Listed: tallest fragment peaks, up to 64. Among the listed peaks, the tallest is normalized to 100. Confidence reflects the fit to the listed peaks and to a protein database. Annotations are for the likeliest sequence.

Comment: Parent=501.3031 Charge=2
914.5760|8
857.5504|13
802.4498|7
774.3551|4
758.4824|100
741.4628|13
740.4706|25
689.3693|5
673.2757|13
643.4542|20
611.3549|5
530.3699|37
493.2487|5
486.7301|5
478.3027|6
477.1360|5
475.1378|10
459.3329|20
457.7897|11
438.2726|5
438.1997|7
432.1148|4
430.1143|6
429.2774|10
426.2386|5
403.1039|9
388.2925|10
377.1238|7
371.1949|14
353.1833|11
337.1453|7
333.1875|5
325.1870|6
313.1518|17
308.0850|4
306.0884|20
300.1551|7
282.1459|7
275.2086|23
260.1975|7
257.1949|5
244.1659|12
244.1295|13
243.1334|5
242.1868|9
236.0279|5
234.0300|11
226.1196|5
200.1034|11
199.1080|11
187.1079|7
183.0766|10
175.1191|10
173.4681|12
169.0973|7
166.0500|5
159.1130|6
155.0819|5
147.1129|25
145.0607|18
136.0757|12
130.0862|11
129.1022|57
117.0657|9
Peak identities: {"147.1129": "y1 +K", "275.2086": "y2 +K", "388.2925": "y3 +L", "459.3329": "y4 +A", "530.3699": "y5 +A", "643.4542": "y6 +L", "758.4824": "y7 +S[+27.9949]", "857.5504": "y8 +V", "429.2774": "y8++", "914.5760": "y9 +G", "457.7897": "y9++", "145.0607": "b2 +SG", "244.1295": "b3 +V", "129.1022": "y1-H2O", "130.0862": "y1-NH3", "740.4706": "y7-H2O", "741.4628": "y7-NH3", "226.1196": "b3-H2O", "117.0657": "a2", "242.1868": "int(LK)", "282.1459": "int(S[+27.9949]LA-H2O)", "300.1551": "int(S[+27.9949]LA)", "371.1949": "int(S[+27.9949]LAA)"}
Call: SGVS[+27.9949]LAALKK
Match confidence: 0.90
Modifications: formylation on S4
Formula: C44H80N12O14
Precursor error: -0.0 ppm
Intensity explained: 59%
Bonds covered: 9 of 9
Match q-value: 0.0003
Measured neutral mass: 1000.592 Da
Residues the ladder does not order: none

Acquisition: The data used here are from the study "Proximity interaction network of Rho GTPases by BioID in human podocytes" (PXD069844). The sample was sourced from Homo sapiens. Doxycycline-induced BirA-Rho GTPase, 50 uM biotin 16 h, RIPA lysis, streptavidin pulldown, gel stacking band, trypsin digestion, nanoLC 3 h gradient, Orbitrap Fusion HCD, Mascot search. Cleavage enzyme: trypsin. The instrument was Orbitrap Fusion.